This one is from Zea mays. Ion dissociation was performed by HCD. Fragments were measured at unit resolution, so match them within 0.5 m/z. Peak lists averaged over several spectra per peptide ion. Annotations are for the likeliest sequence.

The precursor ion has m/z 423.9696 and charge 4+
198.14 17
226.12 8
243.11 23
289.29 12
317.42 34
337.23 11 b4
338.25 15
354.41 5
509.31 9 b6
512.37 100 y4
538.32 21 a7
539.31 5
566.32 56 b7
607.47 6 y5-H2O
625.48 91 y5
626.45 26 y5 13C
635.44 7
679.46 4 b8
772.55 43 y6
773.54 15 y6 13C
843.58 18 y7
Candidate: GAHAGDGLGNAFLSHIR - 0.99
Molecular formula: C73H113N25O22
Theoretical neutral mass: 1691.8492 Da
Residues the ladder does not order: G1-A4, G5-D6, G9-N10, S14-R17